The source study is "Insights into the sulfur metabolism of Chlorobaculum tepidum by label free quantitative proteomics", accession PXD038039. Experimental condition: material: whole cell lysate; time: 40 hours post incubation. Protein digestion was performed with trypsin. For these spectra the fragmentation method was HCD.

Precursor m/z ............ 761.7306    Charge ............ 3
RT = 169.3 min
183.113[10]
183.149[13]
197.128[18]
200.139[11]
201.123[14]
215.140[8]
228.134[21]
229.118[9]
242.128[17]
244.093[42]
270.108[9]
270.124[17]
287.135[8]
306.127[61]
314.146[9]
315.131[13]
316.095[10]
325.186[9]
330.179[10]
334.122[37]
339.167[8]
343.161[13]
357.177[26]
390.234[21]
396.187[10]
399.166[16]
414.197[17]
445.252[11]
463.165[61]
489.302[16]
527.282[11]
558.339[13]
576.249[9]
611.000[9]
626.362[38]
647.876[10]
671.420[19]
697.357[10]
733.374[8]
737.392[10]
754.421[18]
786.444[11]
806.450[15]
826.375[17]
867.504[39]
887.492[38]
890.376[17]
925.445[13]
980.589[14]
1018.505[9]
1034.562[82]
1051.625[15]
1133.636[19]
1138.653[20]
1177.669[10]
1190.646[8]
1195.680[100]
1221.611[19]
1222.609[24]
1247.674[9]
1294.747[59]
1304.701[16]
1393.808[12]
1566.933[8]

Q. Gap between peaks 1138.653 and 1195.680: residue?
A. The gap comes to 57.027. The residue that fits is glycine (G), residue mass 57.021.

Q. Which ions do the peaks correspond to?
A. 390.234 is y4, 489.302 is y5, 626.362 is y6, 754.421 is y7, 867.504 is y8, 980.589 is y9, 1051.625 is y10, 1138.653 is y11, 1195.680 is y12, 1294.747 is y13, 647.876 is y13++, 1393.808 is y14, 334.122 is b2, 463.165 is b3, 576.249 is b4, 890.376 is b8, 200.139 is y2-H2O, 201.123 is y2-NH3, 737.392 is y7-NH3, 1177.669 is y12-H2O, 270.124 is b2-CH4SO, 399.166 is b3-CH4SO, 826.375 is b8-CH4SO, 925.445 is b9-CH4SO, 306.127 is a2, 228.134 is internal-GAV, 244.093 is internal-ADG, 315.131 is internal-ADGA, 343.161 is internal-DGAV, 357.177 is internal-LADG

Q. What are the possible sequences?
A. M[+15.9949]WELADGAVVGSALLQHVATAK (prob. 0.99)
Likely interfering peptide: MSGGGVFTDILAAAGR, 2+, precursor 761.89. Ions: 445.252 is y5, 558.339 is y6, 671.420 is y7, 786.444 is y8, 887.492 is y9, 1034.562 is y10, 1133.636 is y11, 1190.646 is y12, 1247.674 is y13, 1304.701 is y14